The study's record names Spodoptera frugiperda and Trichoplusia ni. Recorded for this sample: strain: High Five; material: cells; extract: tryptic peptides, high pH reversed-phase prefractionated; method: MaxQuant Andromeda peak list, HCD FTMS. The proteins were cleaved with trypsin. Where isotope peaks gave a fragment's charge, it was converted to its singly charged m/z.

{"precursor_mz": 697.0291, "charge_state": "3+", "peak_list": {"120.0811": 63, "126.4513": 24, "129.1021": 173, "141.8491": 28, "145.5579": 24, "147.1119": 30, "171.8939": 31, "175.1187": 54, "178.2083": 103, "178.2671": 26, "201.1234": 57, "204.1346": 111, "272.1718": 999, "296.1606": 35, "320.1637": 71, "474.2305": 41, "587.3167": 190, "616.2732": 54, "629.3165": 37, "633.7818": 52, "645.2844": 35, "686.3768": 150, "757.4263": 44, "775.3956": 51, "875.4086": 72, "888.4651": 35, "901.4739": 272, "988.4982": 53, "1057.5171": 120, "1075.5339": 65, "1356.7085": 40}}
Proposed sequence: MKPNAFADISLGSAVISDPR
Conf.: 98%
Other contenders: none
Modified residues: none | Molecular formula: C91H149N25O29S | Precursor error: -0.9 ppm | Explained intensity: 71% | Protein match: Probable nucleoporin Nup58 isoform X1 (LOC113500020, A0A7E5W738) | Stretches of unproven order: M1-D8, G12-S13, S17-D18
Peak identities:
120.08 → imm(F)
175.12 → y1
201.12 → int. IS
272.17 → y2
474.23 → y4
587.32 → y5
616.27 → int. PNAFAD
686.38 → y6
757.43 → y7
875.41 → b8
901.47 → y9
988.50 → b9
1057.52 → b10-H2O
1075.53 → b10